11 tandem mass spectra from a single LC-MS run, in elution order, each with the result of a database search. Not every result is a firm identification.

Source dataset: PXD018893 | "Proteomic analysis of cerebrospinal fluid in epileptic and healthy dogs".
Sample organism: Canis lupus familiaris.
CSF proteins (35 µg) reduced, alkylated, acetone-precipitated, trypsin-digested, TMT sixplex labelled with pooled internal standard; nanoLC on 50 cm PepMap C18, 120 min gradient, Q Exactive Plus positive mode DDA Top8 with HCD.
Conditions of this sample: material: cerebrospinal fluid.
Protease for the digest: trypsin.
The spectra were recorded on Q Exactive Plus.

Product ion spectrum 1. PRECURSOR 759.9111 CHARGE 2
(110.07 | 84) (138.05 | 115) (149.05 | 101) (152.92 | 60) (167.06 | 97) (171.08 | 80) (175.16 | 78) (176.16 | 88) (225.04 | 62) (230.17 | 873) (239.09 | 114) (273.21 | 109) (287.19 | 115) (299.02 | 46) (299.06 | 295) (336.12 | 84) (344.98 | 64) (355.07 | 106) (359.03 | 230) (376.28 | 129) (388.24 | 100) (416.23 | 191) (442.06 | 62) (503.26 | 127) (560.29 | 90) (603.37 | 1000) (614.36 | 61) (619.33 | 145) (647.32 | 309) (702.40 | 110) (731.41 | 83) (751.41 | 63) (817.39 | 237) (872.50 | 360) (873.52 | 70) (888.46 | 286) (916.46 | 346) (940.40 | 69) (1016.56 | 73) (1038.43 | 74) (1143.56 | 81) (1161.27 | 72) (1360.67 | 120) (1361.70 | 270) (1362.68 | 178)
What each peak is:
* 376.28 = y1
* 603.37 = y4
* 872.50 = y7
* 1016.56 = y9
* 287.19 = b1
* 416.23 = b2
* 503.26 = b3
* 560.29 = b4
* 647.32 = b5
* 817.39 = b7
* 916.46 = b8
* 1143.56 = b11
* 388.24 = a2
* 619.33 = a5
* 171.08 = internal-P[Oxidation]G
* 230.17 = intact tag
Peptide: [TMT6plex]-GESGSP[Oxidation]GVP[Oxidation]GGK[TMT6plex] (fair)
Observed mass: 1517.808 Da

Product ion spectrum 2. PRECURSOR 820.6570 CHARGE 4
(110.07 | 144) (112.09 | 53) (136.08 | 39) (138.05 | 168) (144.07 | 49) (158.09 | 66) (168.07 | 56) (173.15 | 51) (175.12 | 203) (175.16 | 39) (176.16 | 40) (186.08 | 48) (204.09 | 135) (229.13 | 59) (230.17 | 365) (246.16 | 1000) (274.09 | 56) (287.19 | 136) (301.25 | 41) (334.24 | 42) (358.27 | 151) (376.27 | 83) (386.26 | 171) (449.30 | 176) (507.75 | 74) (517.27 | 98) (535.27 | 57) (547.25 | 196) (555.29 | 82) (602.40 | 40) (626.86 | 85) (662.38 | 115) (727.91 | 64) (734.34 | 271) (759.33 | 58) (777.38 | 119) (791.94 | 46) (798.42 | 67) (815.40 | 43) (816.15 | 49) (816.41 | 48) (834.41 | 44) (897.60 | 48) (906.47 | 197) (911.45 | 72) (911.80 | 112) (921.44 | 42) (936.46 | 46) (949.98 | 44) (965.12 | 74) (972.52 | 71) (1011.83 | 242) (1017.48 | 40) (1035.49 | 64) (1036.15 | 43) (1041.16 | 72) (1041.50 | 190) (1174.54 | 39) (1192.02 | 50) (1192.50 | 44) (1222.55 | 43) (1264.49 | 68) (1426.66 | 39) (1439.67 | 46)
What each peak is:
* 175.12 = y1
* 246.16 = y2
* 547.25 = y5
* 759.33 = y7
* 507.75 = y9 2+
* 734.34 = y14 2+
* 965.12 = y26 3+
* 287.19 = b1
* 386.26 = b2
* 897.60 = b5
* 449.30 = b5 2+
* 626.86 = b8 2+
* 662.38 = b9 2+
* 727.91 = b10 2+
* 791.94 = b11 2+
* 906.47 = b14 2+
* 949.98 = b15 2+
* 911.45 = b23 3+
* 1011.83 = b26 3+
* 1035.49 = b27 3+
* 158.09 = y1-NH3
* 229.13 = y2-NH3
* 358.27 = a2
* 816.15 = precursor-NH3 4+
* 112.09 = immonium R-NH3
* 230.17 = intact tag
Peptide: [TMT6plex]-GVPGK[TMT6plex]PEEAMQGGDSPPGDRVPDGEDAR selected as M+1 (firm)
Bonds covered: 14 of 27
Observed mass: 3278.599 Da (M+1 peak)

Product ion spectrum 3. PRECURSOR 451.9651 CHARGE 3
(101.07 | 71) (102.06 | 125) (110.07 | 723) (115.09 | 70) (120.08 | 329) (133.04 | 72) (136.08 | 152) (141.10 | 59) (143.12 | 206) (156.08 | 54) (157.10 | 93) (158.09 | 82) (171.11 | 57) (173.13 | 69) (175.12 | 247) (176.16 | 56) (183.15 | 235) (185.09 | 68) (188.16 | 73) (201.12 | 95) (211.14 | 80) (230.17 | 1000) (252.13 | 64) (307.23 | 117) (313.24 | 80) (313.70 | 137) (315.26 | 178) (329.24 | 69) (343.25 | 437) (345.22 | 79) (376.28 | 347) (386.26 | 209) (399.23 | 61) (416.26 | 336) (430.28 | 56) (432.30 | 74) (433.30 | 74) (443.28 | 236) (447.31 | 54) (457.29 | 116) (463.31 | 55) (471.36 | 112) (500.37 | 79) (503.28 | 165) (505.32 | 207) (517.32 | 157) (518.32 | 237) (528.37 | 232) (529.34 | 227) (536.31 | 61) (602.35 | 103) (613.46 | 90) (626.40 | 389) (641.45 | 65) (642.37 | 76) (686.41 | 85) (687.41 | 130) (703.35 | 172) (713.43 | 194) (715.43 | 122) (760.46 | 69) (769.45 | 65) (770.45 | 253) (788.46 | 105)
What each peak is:
* 175.12 = y1
* 345.22 = y3
* 416.26 = y4
* 529.34 = y5
* 626.40 = y6
* 313.70 = y6 2+
* 713.43 = y7
* 471.36 = b2
* 528.37 = b3
* 641.45 = b4
* 158.09 = y1-NH3
* 399.23 = y4-NH3
* 500.37 = a3
* 613.46 = a4
* 230.17 = intact tag
Peptide: LK[TMT6plex]GLSPLAGLR (firm)
Precursor mass error: +2.1 ppm
Bonds covered: 8 of 10
Observed mass: 1352.873 Da

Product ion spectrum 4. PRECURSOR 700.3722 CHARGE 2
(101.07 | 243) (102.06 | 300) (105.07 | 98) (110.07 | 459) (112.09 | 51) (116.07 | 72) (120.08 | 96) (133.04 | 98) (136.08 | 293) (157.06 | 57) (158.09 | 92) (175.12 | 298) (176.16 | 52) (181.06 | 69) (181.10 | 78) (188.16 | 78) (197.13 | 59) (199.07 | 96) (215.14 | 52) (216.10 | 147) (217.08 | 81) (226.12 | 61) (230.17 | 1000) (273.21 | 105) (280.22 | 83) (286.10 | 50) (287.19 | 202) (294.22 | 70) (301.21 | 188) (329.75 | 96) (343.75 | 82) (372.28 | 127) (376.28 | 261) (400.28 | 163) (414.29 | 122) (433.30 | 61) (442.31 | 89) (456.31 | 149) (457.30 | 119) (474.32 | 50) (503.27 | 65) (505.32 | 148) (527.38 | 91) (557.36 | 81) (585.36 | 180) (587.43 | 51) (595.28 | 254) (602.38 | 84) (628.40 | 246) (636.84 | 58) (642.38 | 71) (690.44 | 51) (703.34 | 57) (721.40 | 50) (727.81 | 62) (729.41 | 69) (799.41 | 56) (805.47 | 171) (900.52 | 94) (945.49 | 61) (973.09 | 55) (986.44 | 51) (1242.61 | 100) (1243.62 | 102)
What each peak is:
* 175.12 = y1
* 595.28 = y4
* 986.44 = y7
* 301.21 = b1
* 414.29 = b2
* 527.38 = b3
* 690.44 = b4
* 805.47 = b5
* 158.09 = y1-NH3
* 273.21 = a1
* 101.07 = immonium Q
* 102.06 = immonium E
* 112.09 = immonium R-NH3
* 136.08 = immonium Y
* 230.17 = intact tag
Peptide: [TMT6plex]-AILYN[Deamidated]YQER (firm)
Precursor mass error: -3.4 ppm
Bonds covered: 6 of 8
Observed mass: 1398.730 Da

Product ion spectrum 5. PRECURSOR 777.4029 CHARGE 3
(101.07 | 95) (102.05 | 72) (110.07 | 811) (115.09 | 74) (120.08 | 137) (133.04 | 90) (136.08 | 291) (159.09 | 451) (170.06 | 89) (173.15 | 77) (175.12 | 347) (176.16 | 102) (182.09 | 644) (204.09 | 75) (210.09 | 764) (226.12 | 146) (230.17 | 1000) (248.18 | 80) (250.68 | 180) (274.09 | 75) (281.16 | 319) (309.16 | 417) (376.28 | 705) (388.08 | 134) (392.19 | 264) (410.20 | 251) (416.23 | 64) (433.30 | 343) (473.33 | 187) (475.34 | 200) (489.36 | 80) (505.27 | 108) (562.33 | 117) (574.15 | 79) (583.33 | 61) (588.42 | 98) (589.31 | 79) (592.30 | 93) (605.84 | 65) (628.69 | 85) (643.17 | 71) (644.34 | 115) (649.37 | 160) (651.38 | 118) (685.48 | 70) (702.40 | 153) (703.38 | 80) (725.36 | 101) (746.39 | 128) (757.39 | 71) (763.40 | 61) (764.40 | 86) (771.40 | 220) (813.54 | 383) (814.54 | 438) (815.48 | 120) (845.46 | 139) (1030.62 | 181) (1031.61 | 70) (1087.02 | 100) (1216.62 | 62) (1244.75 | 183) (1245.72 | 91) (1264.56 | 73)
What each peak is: -
Peptide: not identified
Observed mass: 2329.187 Da

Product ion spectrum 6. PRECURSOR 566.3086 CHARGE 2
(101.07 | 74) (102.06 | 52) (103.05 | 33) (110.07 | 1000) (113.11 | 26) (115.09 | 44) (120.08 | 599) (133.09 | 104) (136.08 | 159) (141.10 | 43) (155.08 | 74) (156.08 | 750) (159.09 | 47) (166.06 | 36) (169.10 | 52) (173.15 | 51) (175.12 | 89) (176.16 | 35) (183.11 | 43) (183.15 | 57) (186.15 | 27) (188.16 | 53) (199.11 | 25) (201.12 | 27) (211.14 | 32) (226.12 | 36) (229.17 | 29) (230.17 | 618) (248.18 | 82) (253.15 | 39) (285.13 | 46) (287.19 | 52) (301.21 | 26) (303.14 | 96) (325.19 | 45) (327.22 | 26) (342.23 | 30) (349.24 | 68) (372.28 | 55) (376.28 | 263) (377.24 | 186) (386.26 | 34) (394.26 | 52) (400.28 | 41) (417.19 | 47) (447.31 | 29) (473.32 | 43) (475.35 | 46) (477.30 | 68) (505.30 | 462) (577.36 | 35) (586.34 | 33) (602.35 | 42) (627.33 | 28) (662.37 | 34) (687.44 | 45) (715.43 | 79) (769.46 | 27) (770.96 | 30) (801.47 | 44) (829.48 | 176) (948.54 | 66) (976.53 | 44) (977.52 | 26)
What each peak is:
* 156.08 = y1
* 303.14 = y2
* 417.19 = y3
* 627.33 = y5
* 377.24 = b1
* 505.30 = b2
* 602.35 = b3
* 715.43 = b4
* 829.48 = b5
* 285.13 = y2-H2O
* 349.24 = a1
* 477.30 = a2
* 687.44 = a4
* 183.15 = internal-PL-CO
* 211.14 = internal-PL
* 226.12 = internal-QP
* 325.19 = internal-PLN
* 101.07 = immonium Q
* 110.07 = immonium H
* 120.08 = immonium F
* 230.17 = intact tag
Peptide: [TMT6plex]-FQPLNFH (firm)
Precursor mass error: -4.3 ppm
Bonds covered: 6 of 6
Observed mass: 1130.603 Da

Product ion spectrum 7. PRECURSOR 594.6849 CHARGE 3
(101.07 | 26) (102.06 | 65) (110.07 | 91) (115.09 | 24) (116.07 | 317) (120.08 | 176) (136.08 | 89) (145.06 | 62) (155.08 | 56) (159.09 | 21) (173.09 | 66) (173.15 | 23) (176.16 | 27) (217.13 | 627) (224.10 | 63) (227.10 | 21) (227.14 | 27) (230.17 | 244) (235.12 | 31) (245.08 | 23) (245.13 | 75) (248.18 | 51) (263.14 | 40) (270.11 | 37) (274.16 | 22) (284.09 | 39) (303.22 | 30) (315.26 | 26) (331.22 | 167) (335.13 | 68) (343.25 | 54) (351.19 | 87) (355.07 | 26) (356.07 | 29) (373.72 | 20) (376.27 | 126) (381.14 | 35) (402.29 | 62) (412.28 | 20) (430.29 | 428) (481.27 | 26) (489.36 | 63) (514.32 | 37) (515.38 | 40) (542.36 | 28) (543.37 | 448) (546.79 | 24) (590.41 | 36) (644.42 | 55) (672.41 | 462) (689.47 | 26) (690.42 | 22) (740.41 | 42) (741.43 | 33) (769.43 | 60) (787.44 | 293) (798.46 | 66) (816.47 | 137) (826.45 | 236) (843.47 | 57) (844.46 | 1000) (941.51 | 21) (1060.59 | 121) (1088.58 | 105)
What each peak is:
* 376.27 = y1
* 489.36 = y2
* 590.41 = y3
* 689.47 = y4
* 351.19 = b4 2+
* 481.27 = b6 2+
* 546.79 = b7 2+
* 102.06 = immonium E
* 120.08 = immonium F
* 230.17 = intact tag
Peptide: [TMT6plex]-AREDIFMVTLK[TMT6plex] selected as M+1 (fair)
Observed mass: 1781.033 Da (M+1 peak)

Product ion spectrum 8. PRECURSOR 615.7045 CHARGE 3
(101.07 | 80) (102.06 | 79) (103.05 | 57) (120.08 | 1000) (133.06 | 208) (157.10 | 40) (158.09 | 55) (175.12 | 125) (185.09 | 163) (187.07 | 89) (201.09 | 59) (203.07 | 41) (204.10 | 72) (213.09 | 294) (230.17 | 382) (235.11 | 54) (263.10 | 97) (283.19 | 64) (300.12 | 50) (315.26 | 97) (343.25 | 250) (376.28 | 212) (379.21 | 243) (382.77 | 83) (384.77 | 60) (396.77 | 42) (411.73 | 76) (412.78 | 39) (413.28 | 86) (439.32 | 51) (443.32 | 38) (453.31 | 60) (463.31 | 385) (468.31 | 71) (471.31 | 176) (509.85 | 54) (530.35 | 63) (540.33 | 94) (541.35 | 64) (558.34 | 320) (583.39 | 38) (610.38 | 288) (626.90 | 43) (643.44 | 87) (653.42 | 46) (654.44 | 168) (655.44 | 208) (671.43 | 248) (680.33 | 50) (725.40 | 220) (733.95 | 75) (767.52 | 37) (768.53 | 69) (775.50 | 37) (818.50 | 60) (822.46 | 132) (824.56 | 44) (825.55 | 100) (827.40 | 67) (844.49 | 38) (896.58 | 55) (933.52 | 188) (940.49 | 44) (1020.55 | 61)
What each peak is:
* 175.12 = y1
* 379.21 = y3
* 680.33 = y6
* 827.40 = y7
* 940.49 = y8
* 396.77 = b5 2+
* 453.31 = b6 2+
* 509.85 = b7 2+
* 583.39 = b8 2+
* 626.90 = b9 2+
* 733.95 = b11 2+
* 158.09 = y1-NH3
* 468.31 = b2-NH3
* 283.19 = b3-NH3 2+
* 775.50 = b5-NH3
* 120.08 = immonium F
* 230.17 = intact tag
Peptide: [TMT6plex]-VRPPLIIFSVDGFR (firm)
Precursor mass error: +2.2 ppm
Bonds covered: 7 of 13
Observed mass: 1844.092 Da

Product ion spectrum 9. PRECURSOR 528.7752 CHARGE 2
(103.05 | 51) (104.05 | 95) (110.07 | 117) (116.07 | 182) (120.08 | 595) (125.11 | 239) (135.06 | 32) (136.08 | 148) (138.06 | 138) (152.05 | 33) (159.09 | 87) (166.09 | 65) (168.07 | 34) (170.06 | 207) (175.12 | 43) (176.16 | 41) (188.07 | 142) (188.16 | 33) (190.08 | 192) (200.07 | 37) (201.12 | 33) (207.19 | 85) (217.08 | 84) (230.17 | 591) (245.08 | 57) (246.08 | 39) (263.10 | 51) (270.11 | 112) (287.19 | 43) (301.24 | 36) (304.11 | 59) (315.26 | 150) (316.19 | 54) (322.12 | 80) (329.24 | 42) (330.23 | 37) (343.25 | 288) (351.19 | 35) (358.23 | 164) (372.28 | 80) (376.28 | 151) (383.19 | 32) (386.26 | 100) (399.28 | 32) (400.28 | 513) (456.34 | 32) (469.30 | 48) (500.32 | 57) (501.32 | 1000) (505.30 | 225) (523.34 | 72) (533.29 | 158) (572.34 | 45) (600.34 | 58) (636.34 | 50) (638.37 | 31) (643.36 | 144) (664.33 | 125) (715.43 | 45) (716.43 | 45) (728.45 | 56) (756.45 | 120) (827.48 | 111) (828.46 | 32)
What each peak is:
* 166.09 = y1
* 329.24 = b1
* 386.26 = b2
* 533.29 = b3
* 664.33 = b4
* 263.10 = y2-NH3
* 469.30 = b3-CH4SO
* 600.34 = b4-CH4SO
* 301.24 = a1
* 505.30 = a3
* 636.34 = a4
* 104.05 = immonium M
* 120.08 = immonium F
* 230.17 = intact tag
Peptide: [TMT6plex]-VGM[Oxidation]MLNF (tentative)
Observed mass: 1055.536 Da

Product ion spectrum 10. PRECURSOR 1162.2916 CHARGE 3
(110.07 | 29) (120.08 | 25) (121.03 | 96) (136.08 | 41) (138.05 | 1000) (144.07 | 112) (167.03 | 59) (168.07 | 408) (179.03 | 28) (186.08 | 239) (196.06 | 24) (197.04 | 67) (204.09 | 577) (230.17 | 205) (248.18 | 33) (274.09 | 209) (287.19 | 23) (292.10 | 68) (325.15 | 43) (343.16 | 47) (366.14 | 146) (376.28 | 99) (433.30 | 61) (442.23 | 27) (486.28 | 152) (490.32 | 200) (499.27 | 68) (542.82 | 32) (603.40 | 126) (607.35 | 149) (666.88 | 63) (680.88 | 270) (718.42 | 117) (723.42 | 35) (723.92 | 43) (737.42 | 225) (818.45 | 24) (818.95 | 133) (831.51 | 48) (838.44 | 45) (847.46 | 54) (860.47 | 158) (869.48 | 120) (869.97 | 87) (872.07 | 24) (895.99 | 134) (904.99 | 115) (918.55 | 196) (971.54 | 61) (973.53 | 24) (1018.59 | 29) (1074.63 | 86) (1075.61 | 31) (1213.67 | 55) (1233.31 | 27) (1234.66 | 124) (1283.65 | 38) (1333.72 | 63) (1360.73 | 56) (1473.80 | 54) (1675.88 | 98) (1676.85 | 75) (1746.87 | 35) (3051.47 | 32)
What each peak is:
* 376.28 = y1
* 433.30 = y2
* 490.32 = y3
* 603.40 = y4
* 718.42 = y5
* 831.51 = y6
* 918.55 = y7
* 1074.63 = y9
* 1234.66 = y10
* 1333.72 = y11
* 1675.88 = y15
* 838.44 = y15 2+
* 287.19 = b1
* 499.27 = b3
* 971.54 = b5
* 486.28 = b5 2+
* 542.82 = b6 2+
* 1213.67 = b7
* 607.35 = b7 2+
* 1360.73 = b8
* 680.88 = b8 2+
* 737.42 = b9 2+
* 818.95 = b10 2+
* 869.48 = b11 2+
* 904.99 = b12 2+
* 1283.65 = b20 2+
* 1473.80 = y13-H2O
* 860.47 = b11-H2O 2+
* 895.99 = b12-H2O 2+
* 343.16 = internal-APSS
* 442.23 = internal-PSSAV
* 120.08 = immonium F
* 136.08 = immonium Y
* 230.17 = intact tag
Peptide: [TMT6plex]-GPDK[TMT6plex]DIEFIYTAPSSAVC[Carbamidomethyl]GVSLDIGGK[TMT6plex] selected as M+1 (firm)
Bonds covered: 20 of 26
Observed mass: 3483.853 Da (M+1 peak)

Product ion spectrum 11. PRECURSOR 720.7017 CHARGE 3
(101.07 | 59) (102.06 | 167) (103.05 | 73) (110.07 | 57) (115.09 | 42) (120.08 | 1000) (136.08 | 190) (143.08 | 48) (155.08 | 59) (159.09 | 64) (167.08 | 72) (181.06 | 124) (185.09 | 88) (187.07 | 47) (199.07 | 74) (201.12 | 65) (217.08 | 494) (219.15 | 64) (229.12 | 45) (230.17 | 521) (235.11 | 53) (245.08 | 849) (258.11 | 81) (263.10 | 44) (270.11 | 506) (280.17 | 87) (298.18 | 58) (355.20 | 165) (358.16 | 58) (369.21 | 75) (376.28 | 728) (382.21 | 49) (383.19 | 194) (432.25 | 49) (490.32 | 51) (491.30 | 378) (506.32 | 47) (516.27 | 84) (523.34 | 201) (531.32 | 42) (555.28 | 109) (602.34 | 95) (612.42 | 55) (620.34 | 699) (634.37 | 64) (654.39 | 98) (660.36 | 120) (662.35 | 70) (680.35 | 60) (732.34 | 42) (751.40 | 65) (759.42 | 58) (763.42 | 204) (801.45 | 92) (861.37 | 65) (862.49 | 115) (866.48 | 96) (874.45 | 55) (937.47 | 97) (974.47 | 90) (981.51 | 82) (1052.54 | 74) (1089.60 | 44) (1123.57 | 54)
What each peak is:
* 376.28 = y1
* 491.30 = y2
* 620.34 = y3
* 866.48 = y5
* 981.51 = y6
* 1052.54 = y7
* 1123.57 = y8
* 662.35 = y10 2+
* 245.08 = b2
* 358.16 = b3
* 602.34 = y3-H2O
* 217.08 = a2
* 115.09 = internal-AA-CO
* 143.08 = internal-AA
* 155.08 = internal-PG
* 167.08 = internal-PS-H2O
* 185.09 = internal-PS
* 187.07 = internal-AD
* 201.12 = internal-SL
* 229.12 = internal-DL
* 235.11 = internal-DF-CO
* 258.11 = internal-AAD
* 263.10 = internal-DF
* 270.11 = internal-PGD
* 280.17 = internal-LPS-H2O
* 298.18 = internal-LPS
* 369.21 = internal-PSLA
* 383.19 = internal-LPGD
* 555.28 = internal-PSLAAD
* 102.06 = immonium E
* 120.08 = immonium F
* 230.17 = intact tag
Peptide: DELPGDLPSLAADFVEDK[TMT6plex] (firm)
Precursor mass error: -0.2 ppm
Bonds covered: 10 of 17
Observed mass: 2159.083 Da